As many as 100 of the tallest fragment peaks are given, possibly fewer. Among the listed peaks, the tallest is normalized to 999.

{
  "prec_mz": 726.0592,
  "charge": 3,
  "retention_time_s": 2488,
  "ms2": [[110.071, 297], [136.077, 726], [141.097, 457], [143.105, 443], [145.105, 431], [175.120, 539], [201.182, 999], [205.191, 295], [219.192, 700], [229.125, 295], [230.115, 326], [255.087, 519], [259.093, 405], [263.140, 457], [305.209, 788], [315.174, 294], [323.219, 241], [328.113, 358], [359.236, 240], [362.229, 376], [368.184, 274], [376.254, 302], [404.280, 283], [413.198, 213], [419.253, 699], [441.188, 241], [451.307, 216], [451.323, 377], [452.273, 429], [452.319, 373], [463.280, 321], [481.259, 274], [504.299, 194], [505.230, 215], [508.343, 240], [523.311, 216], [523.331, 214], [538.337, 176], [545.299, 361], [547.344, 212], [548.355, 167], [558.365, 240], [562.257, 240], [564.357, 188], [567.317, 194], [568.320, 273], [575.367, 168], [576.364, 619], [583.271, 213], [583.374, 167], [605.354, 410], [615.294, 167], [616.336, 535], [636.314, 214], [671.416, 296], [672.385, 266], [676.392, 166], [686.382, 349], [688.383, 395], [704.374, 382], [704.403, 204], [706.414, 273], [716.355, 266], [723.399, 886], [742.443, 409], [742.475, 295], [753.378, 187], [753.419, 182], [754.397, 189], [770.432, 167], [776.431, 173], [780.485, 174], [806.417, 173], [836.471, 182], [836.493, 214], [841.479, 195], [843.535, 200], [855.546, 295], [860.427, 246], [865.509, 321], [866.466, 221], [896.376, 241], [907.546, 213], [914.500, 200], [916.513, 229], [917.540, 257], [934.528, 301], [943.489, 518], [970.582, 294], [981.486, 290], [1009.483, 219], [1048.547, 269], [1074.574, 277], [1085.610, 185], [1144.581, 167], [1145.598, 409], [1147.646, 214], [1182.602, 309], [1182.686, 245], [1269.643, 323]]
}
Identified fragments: y1 175.120 | tag ion 305.209 | y3 359.236 | b1 362.229 | b2 463.280 | b3-H2O 558.365 | b3 576.364 | y6 671.416 | b4 723.399 | y7 742.443 | b5 836.493 | y8 855.546 | y9 970.582 | y10 1085.610
Assignment: [iTRAQ8plex]-GTLM[Oxidation]IASPDDLAAIQALR, 0.99
PTMs: an iTRAQ 8-plex tag on the N-terminus and oxidation on M4
Bonds covered: 12 of 17

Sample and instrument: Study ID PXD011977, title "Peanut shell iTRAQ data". Origin (species): Arachis hypogaea. Experimental condition: run type: fraction series; material: shell; extract: high-pH reversed-phase peptide fraction; itraq channels: mixed treatment conditions. Digestion was done with trypsin. Spectrometer: TripleTOF 5600.